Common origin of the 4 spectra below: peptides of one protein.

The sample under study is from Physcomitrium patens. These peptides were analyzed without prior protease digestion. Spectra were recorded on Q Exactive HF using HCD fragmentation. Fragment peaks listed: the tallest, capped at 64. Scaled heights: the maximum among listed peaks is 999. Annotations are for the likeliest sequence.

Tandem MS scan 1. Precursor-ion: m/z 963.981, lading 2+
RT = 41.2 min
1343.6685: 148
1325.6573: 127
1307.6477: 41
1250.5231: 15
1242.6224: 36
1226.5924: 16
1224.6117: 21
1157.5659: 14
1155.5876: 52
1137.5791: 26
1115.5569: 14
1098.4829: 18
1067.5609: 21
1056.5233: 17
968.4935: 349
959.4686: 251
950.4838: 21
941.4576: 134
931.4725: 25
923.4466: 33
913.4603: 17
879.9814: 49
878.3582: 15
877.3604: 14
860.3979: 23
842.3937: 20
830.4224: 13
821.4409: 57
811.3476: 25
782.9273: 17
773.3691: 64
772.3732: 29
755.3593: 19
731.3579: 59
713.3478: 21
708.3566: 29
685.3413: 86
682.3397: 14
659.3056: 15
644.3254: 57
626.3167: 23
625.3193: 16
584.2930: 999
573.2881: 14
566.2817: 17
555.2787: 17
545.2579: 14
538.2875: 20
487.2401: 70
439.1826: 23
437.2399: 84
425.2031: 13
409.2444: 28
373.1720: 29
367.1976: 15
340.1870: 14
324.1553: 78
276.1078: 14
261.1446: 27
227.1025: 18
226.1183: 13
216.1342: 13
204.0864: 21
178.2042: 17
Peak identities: {"internal SK": 216.1342, "internal PE": 227.1025, "y2": 261.1446, "internal PPE": 324.1553, "internal PEI": 340.1870, "internal TPPE": 425.2031, "internal PPEI": 437.2399, "y4": 487.2401, "b5-H2O": 555.2787, "y5-H2O": 566.2817, "b5": 573.2881, "y5": 584.2930, "b6-H2O": 626.3167, "b6": 644.3254, "y6": 685.3413, "b7-H2O": 755.3593, "y7": 772.3732, "b7": 773.3691, "b8-H2O": 842.3937, "b8": 860.3979, "a9": 931.4725, "b9-H2O": 941.4576, "y9-H2O": 950.4838, "b9": 959.4686, "y9": 968.4935, "b10": 1056.5233, "y10": 1067.5609, "b11-H2O": 1137.5791, "b11": 1155.5876, "b12-H2O": 1224.6117, "b12": 1242.6224, "b13-H2O": 1325.6573, "b13": 1343.6685}
Sequence: EVSKEAESVPVSTPPEIE [firm, 99%]

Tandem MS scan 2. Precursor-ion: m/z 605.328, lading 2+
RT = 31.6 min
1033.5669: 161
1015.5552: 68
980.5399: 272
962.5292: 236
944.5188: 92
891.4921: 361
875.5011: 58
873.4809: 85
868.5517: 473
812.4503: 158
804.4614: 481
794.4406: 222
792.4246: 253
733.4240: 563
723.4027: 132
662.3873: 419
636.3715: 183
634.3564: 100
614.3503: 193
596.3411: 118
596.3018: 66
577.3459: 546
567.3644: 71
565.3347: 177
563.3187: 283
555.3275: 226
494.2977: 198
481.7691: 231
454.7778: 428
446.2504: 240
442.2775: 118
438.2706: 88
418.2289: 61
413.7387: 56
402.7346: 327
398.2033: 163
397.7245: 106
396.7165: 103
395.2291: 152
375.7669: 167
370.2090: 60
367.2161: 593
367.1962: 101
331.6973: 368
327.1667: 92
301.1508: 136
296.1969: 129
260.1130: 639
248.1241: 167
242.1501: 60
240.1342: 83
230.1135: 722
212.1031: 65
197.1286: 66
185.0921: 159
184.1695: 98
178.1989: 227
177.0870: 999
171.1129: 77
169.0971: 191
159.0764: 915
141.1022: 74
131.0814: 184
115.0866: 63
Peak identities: {"a2": 131.0814, "b2": 159.0764, "y2": 177.0870, "b3-H2O": 212.1031, "b3": 230.1135, "internal AAP": 240.1342, "internal VAA": 242.1501, "y3": 248.1241, "internal PVV": 296.1969, "y4-H2O": 301.1508, "b4": 327.1667, "internal PAPT": 367.1962, "a5": 370.2090, "internal PTPV": 395.2291, "b5": 398.2033, "y5": 418.2289, "internal PVVAA": 438.2706, "internal PTPVV": 494.2977, "internal PAPTPV": 563.3187, "internal PTPVVA": 565.3347, "b7": 596.3018, "y7-H2O": 596.3411, "y7": 614.3503, "b9": 792.4246, "y9-H2O": 794.4406, "y9": 812.4503, "b10-H2O": 873.4809, "b10": 891.4921, "b11-H2O": 944.5188, "b11": 962.5292, "y11": 980.5399, "b12-H2O": 1015.5552, "b12": 1033.5669}
Sequence: SAAPAPTPVVAASA [firm, 99%]

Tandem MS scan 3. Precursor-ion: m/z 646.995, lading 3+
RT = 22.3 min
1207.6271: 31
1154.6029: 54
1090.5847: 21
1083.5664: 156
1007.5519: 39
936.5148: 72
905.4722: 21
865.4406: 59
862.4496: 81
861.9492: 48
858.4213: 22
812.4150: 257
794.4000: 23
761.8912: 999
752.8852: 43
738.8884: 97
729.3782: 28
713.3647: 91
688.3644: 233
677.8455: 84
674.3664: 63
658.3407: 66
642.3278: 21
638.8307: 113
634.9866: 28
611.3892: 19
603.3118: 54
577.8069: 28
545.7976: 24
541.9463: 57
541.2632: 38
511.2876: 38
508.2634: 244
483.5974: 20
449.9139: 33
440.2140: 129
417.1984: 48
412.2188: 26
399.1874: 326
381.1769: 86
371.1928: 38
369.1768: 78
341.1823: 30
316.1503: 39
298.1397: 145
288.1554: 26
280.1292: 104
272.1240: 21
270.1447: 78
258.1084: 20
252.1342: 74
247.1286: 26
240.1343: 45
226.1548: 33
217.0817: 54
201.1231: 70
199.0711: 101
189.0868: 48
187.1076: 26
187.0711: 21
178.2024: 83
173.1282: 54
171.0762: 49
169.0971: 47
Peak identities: {"internal PA": 169.0971, "internal VT-CO": 173.1282, "internal DA": 187.0711, "internal SV": 187.1076, "a2": 189.0868, "b2-H2O": 199.0711, "internal VT": 201.1231, "b2": 217.0817, "internal PK": 226.1548, "internal PAA": 240.1343, "y2": 247.1286, "internal TPA-H2O": 252.1342, "internal TPA": 270.1447, "internal AAE": 272.1240, "a3": 288.1554, "b3-H2O": 298.1397, "b3": 316.1503, "internal PKD": 341.1823, "internal PAAE": 369.1768, "b4-H2O": 399.1874, "internal APKD": 412.2188, "b4": 417.1984, "internal PAAEA": 440.2140, "internal PKDAV": 511.2876, "y16+++": 541.9463, "y11++": 577.8069, "y12++": 642.3278, "y6": 658.3407, "y13++": 677.8455, "y14++": 713.3647, "y7": 729.3782, "y15-H2O++": 752.8852, "y15++": 761.8912, "y16++": 812.4150, "y8": 858.4213, "y17++": 861.9492, "y17++ 13C": 862.4496, "y18++": 905.4722, "y10": 1083.5664, "y11": 1154.6029}
Sequence: ESVTPAAEAPKEAPKDAVE [firm, 99%]

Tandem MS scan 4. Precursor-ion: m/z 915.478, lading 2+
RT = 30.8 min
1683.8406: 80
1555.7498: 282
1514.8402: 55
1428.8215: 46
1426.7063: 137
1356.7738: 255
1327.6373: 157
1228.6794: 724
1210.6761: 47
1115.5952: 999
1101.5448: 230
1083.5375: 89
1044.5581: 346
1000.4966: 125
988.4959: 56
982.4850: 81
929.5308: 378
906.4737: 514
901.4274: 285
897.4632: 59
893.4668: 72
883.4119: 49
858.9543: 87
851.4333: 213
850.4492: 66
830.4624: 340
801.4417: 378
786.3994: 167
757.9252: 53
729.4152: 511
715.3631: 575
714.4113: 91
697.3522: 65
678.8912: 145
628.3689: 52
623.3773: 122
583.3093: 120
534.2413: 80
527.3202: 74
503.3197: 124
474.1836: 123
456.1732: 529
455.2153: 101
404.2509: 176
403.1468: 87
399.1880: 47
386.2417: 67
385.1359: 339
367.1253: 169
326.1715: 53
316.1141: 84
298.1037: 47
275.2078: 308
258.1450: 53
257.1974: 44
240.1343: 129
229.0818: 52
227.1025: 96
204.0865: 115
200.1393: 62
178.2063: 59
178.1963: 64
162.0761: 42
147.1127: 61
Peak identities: {"y1": 147.1127, "internal AK": 200.1393, "internal PE": 227.1025, "b2": 229.0818, "internal EK-H2O": 240.1343, "y2-H2O": 257.1974, "internal EK": 258.1450, "y2": 275.2078, "b3-H2O": 298.1037, "b3": 316.1141, "internal PEV": 326.1715, "b4-H2O": 385.1359, "y3-H2O": 386.2417, "b4": 403.1468, "y3": 404.2509, "internal PEVE": 455.2153, "b5-H2O": 456.1732, "b5": 474.1836, "y4": 503.3197, "internal PEVEK": 583.3093, "y12++": 678.8912, "b7-H2O": 697.3522, "y13++": 714.4113, "b7": 715.3631, "y6": 729.4152, "y14++": 757.9252, "b8": 786.3994, "y15++": 801.4417, "y7": 830.4624, "y16-NH3++": 850.4492, "y16++": 858.9543, "b9-H2O": 883.4119, "b9": 901.4274, "precursor-H2O++": 906.4737, "y8": 929.5308, "b10-H2O": 982.4850, "b10": 1000.4966, "y9": 1044.5581, "b11-H2O": 1083.5375, "b11": 1101.5448, "y10": 1115.5952, "y11-H2O": 1210.6761, "y11": 1228.6794, "b13": 1327.6373, "y12": 1356.7738, "b14": 1426.7063, "y14": 1514.8402, "b15": 1555.7498, "b16": 1683.8406}
Sequence: (+42.01)-ADSSAKIADVTPEVEKK [firm, 99%]

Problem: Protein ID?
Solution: Uncharacterized protein (LOC112275815, A9SVQ5).

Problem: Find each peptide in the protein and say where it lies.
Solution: ADSSAKIADVTPEVEKK (2-18), EVSKEAESVPVSTPPEIE (245-262), ESVTPAAEAPKEAPKDAVE (300-318), SAAPAPTPVVAASA (352-365).

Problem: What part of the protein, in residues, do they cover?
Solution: covered=68; length=365 residues; coverage=19%